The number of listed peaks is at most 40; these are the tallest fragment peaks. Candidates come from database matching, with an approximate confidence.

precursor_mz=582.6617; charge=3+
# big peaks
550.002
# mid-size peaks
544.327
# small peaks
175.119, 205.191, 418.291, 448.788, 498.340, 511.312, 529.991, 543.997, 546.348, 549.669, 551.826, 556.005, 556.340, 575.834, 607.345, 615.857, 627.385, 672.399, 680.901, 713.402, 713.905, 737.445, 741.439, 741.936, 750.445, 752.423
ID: (+304.21)-LQHS(+79.97)LREPLLR
Probability correct: 99%
Modified residues: an iTRAQ 8-plex tag on the N-terminus and phosphorylation on S4 | Formula: C67[13C]7H129N23[15N]O22P | Calculated monoisotopic mass: 1744.9656 Da | Precursor mass error: -1.3 ppm | Bond coverage: 6 of 10
Explained peaks: {"175.12": "y1", "498.34": "y4", "627.39": "y5", "448.79": "y7 2+", "418.29": "b1", "546.35": "b2", "551.83": "y9-H3PO4 2+", "615.86": "y10-H3PO4 2+", "752.42": "b4-H3PO4", "511.31": "b6-H3PO4 2+", "575.83": "b7-H3PO4 2+", "680.90": "b9-H3PO4 2+", "737.45": "b10-H3PO4 2+", "550.00": "prec-H3PO4 3+"}

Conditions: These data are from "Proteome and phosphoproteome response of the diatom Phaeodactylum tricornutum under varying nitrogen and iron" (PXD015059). The material is from Phaeodactylum tricornutum. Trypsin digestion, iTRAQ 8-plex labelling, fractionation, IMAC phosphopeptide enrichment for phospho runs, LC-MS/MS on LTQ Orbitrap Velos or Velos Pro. Conditions of this sample: material: cells; fraction: fraction 2. Source instrument: LTQ Orbitrap Velos.